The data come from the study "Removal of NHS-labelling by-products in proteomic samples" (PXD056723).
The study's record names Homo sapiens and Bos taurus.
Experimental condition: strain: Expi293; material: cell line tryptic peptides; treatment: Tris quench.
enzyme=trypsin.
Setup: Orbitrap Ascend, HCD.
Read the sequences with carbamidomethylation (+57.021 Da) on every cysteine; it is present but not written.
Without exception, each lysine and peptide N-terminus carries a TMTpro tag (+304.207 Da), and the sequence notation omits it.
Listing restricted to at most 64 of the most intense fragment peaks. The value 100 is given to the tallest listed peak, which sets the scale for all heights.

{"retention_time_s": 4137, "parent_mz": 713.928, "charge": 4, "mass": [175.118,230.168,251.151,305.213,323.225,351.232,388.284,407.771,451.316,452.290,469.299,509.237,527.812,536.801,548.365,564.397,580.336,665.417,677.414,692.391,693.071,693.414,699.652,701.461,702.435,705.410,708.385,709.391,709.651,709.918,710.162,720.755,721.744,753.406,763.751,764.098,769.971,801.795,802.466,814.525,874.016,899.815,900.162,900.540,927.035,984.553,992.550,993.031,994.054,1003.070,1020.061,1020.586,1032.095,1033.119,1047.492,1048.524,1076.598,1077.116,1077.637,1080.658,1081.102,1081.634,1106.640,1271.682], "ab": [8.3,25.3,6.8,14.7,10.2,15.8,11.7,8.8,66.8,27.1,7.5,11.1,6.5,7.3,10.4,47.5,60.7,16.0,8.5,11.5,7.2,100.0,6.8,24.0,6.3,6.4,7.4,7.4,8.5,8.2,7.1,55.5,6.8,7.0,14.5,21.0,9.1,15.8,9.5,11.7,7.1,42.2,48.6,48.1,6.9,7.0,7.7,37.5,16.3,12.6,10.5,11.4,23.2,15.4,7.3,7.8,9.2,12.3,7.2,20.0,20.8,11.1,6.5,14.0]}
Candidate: FQIPPNAELKYELHLK - 0.80; or FQIPPNAELKYEIHLK - 0.05
The I/L forms fit the peaks equally well.
Observed mass: 2851.683 Da
Assigned peaks (top candidate): 693.414 b3; 451.316 y1; 580.336 b2; 720.755 y13+++; 564.397 y2; 452.290 b1; 701.461 y3; 1032.095 y12++; 665.417 a3; 351.232 y3++; 305.213 cleaved tag; 763.751 b14+++; 814.525 y4; 1020.061 b12++; 1076.598 b13++; 769.971 y7++; 407.771 y4++; 709.651 p-NH3++++; 874.016 b10++; 984.553 b6-NH3; 1106.640 y6